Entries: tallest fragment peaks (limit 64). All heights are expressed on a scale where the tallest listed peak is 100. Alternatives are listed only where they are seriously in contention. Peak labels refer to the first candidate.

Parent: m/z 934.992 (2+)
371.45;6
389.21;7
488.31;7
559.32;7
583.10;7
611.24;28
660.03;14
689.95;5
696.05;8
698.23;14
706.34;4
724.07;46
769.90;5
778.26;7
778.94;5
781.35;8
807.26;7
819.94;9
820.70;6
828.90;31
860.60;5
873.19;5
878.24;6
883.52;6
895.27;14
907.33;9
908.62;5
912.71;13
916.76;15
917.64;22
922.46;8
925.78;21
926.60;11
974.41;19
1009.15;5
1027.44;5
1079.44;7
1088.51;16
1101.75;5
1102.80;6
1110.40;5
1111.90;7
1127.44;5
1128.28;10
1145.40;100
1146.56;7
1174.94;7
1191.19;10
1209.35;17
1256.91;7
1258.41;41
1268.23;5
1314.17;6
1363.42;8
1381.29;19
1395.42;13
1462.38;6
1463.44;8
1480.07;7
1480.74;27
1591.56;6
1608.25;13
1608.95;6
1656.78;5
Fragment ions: 1145.40 (y13), 724.07 (b6), 1258.41 (y14), 828.90 (y17^2), 611.24 (b5), 1480.74 (b15), 925.78 (prec-18^2), 974.41 (y11), 1381.29 (b14), 1209.35 (b12), 1088.51 (y12), 660.03 (y7), 698.23 (y15^2), 895.27 (b8), 1395.42 (y15), 1128.28 (y13-17), 819.94 (y17-18^2), 1463.44 (b15-17), 781.35 (b7), 696.05 (a6), 1363.42 (b14-18), 583.10 (a5), 389.21 (y4), 778.26 (y16^2), 1146.56 (y13 13C), 559.32 (y6), 1079.44 (b11-17), 1591.56 (b16-17), 1009.15 (b10), 1127.44 (y13-18), 1656.78 (y17), 706.34 (b6-18)
Suggested sequence: IVTC[Carbamidomethyl]HIGNGGSITAVQGGK (confidence 99%)
Modifications: carbamidomethylation on C4 | Chemical formula: C78H133N25O26S | Intensity explained: 69% | Bonds covered: 12 of 18 | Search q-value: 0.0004 | Source protein: Acetate kinase (ackA, A0A2T5IR71) | Stretches of unproven order: I1-V2, S11-I12, Q16-K19

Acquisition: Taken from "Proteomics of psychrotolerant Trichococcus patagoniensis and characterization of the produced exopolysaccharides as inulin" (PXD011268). Material from Trichococcus patagoniensis was analysed. The digestion used trypsin. Instrument and fragmentation method: LTQ Orbitrap, CID. Low-resolution MS/MS; allow 0.5 m/z on fragment masses.